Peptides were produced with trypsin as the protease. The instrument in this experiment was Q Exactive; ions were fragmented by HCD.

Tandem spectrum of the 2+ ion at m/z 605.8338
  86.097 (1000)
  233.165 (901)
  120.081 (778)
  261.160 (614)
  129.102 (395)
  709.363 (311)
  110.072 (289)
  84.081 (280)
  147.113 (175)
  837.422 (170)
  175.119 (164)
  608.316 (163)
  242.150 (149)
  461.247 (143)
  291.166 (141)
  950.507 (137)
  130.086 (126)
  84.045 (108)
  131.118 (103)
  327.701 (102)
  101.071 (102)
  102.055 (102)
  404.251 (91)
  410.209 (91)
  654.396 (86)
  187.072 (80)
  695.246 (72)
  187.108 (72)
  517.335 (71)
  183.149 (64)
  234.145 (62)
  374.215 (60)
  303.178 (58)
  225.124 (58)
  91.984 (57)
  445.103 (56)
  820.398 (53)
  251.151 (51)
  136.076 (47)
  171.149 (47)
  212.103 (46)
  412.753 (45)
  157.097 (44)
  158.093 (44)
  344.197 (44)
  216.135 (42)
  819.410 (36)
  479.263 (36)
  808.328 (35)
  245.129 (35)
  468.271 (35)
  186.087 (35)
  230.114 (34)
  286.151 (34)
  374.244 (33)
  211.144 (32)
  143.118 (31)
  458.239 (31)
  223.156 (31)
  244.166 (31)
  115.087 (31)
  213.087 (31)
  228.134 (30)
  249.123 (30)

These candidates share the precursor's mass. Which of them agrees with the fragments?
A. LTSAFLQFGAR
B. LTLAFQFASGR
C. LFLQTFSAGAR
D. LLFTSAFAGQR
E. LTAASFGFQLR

Answer C: LFLQTFSAGAR. The b and y ions that match come to 2 for A, 1 for B, 10 for C, 4 for D and 1 for E.

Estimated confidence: confident
Annotation: 175.12 (y1+ +R) | 303.18 (y3+ +GA) | 374.22 (y4+ +A) | 461.25 (y5+ +S) | 608.32 (y6+ +F) | 709.36 (y7+ +T) | 837.42 (y8+ +Q) | 950.51 (y9+ +L) | 261.16 (b2+ +LF) | 374.24 (b3+ +L) | 158.09 (y1-NH3+) | 286.15 (y3-NH3+) | 819.41 (y8-H2O+) | 820.40 (y8-NH3+) | 410.21 (y8-H2O++) | 233.17 (a2+) | 212.10 (internal-QT-H2O) | 230.11 (internal-QT) | 242.15 (internal-LQ) | 249.12 (internal-TF) | 84.05 (immonium Q-NH3) | 86.10 (immonium L/I) | 101.07 (immonium Q) | 120.08 (immonium F)